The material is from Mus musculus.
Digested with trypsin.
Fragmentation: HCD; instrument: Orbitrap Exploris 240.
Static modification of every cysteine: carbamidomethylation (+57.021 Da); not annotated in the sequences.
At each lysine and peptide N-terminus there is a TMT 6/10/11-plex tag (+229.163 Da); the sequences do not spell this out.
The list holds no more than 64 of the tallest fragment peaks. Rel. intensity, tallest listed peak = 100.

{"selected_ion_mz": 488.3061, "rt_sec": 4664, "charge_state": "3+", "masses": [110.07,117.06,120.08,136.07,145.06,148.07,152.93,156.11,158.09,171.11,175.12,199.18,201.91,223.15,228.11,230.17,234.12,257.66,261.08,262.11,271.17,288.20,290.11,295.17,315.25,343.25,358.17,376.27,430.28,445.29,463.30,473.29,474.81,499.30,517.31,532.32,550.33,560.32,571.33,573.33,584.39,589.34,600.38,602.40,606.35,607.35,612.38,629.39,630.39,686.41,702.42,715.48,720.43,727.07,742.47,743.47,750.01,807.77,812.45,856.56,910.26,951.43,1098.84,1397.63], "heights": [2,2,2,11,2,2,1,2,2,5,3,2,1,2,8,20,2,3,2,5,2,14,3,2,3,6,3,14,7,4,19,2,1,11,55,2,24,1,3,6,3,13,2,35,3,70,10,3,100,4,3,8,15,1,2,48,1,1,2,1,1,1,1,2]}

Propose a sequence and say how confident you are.
LSSLIIGSSK [confident, 99%]

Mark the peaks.
117.06: int GS-CO, 145.06: int GS, 171.11: int IG, 223.15: y2-H2O++, 230.17: tag ion, 295.17: y4-H2O++, 315.25: a1+, 343.25: b1+, 376.27: y1+, 430.28: b2+, 445.29: y2-H2O+, 463.30: y2+, 499.30: b3-H2O+, 517.31: b3+, 532.32: y3-H2O+, 550.33: y3+, 589.34: y4-H2O+, 602.40: a4+, 607.35: y4+, 612.38: b4-H2O+, 630.39: b4+, 702.42: y5-H2O+, 715.48: a5+, 720.43: y5+, 743.47: b5+, 856.56: b6+

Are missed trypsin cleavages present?
Zero.

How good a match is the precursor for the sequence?
The m/z calculates to 488.3130, so the error is -14.2 ppm.

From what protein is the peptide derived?
La-related protein 4B (Larp4b, Q6A0A2), residues 556 to 565.